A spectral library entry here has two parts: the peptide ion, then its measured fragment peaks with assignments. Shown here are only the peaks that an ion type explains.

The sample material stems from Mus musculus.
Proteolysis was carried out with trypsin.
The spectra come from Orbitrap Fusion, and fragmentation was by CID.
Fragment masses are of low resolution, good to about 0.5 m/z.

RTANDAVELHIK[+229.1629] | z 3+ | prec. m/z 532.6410
Mz=313.85; rel=37; id=y3(2+)
Mz=376.40; rel=100; id=y1
Mz=377.40; rel=15; id=y1 iso1
Mz=475.54; rel=43; id=y6-H2O(2+)
Mz=489.54; rel=96; id=y2
Mz=490.61; rel=19; id=y2 iso1
Mz=520.04; rel=47; id=y7(2+)
Mz=526.93; rel=47; id=precursor-H2O(3+)
Mz=540.37; rel=15; id=b5-H2O
Mz=554.66; rel=76; id=b10(2+)
Mz=558.42; rel=18; id=b5
Mz=611.09; rel=32; id=b11(2+)
Mz=626.44; rel=35; id=y3
Mz=627.48; rel=14; id=y3 iso1
Mz=629.29; rel=11; id=b6
Mz=728.29; rel=9; id=b7
Mz=857.39; rel=34; id=b8
Mz=858.50; rel=16; id=b8 iso1
Mz=970.43; rel=27; id=b9
Mz=971.59; rel=16; id=b9 iso1
Estimated confidence: near certain, 99%

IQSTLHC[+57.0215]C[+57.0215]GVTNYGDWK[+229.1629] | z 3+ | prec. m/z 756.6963
Mz=376.47; rel=41; id=y1
Mz=377.44; rel=6; id=y1 iso1
Mz=449.62; rel=11; id=y5(2+)
Mz=506.52; rel=9; id=y6(2+)
Mz=556.97; rel=27; id=y7(2+)
Mz=562.48; rel=46; id=y2
Mz=563.55; rel=16; id=y2 iso1
Mz=578.79; rel=10; id=b10(2+)
Mz=606.54; rel=5; id=y8(2+)
Mz=620.48; rel=7; id=b11-H2O(2+)
Mz=677.42; rel=38; id=y3
Mz=678.53; rel=15; id=y3 iso1
Mz=680.25; rel=7; id=b6
Mz=686.60; rel=29; id=b12(2+)
Mz=734.46; rel=100; id=y4
Mz=735.55; rel=25; id=y4 iso1
Mz=768.18; rel=46; id=b13(2+)
Mz=795.00; rel=5; id=y11(2+)
Mz=845.23; rel=13; id=b15-H2O(2+)
Mz=854.25; rel=50; id=b15(2+)
Mz=897.67; rel=34; id=y5
Mz=946.98; rel=17; id=b16(2+)
Mz=1005.26; rel=12; id=y15-H2O(2+)
Mz=1011.38; rel=10; id=y6
Mz=1012.49; rel=5; id=y6 iso1
Mz=1112.47; rel=9; id=y7
Estimated confidence: near certain, 99%